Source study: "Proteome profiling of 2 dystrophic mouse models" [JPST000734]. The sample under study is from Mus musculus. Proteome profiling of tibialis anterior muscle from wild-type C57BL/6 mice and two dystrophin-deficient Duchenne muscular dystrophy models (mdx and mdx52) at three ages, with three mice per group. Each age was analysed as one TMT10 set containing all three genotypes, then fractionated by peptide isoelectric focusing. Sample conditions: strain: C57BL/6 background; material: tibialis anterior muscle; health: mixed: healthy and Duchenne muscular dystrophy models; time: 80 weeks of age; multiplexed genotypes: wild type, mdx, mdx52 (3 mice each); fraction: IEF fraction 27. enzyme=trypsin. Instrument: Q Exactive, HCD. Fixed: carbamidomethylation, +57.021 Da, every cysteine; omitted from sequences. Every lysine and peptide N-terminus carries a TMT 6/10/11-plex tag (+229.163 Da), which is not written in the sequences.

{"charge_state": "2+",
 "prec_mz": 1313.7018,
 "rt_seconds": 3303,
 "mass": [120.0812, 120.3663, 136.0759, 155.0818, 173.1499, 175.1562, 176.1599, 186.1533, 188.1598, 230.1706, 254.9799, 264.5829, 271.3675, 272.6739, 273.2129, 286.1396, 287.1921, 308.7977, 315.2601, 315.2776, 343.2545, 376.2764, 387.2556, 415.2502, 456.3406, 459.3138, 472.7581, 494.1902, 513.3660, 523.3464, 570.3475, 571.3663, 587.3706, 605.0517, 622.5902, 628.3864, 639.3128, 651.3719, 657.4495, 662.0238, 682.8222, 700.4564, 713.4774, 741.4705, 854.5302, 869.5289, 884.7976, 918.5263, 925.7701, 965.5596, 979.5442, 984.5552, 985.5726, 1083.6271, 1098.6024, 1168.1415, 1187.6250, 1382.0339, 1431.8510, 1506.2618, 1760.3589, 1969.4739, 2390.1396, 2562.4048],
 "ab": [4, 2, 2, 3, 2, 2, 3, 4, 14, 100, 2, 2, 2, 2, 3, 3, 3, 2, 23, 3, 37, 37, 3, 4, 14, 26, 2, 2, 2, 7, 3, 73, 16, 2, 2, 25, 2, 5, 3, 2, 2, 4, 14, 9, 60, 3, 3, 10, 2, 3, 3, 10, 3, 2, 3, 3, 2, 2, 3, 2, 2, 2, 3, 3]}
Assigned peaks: y1 +K at 376.2764; y3 +QM[Oxidation] at 651.3719; y6 +PGI at 918.5263; b1 +L at 343.2545; b2 +L at 456.3406; b3 +D at 571.3663; b4 +G at 628.3864; b5 +I at 741.4705; b6 +Q at 869.5289; b7 +D at 984.5552; b8 +N at 1098.6024; y2-CH4SO at 459.3138; y3-CH4SO at 587.3706; y4-CH4SO at 700.4564; y6-CH4SO at 854.5302; a1 at 315.2601; a5 at 713.4774; int PG at 155.0818; int LDG at 286.1396; int DNYT at 494.1902; immonium F at 120.0812; immonium Y at 136.0759; intact tag at 230.1706
Likeliest peptide: LLDGIQDNYTFAQPGIQM[Oxidation]K [0.99]
Chemical formula: C112[13C]8H190N26[15N]2O35S
Monoisotopic mass: 2625.3878 Da
Precursor mass error: +0.5 ppm
Intensity explained: 80%
Backbone bonds with an ion: 11 of 18
Species: Mus musculus
Stretches of unproven order: Y9-Q13, P14-I16, Q17-M18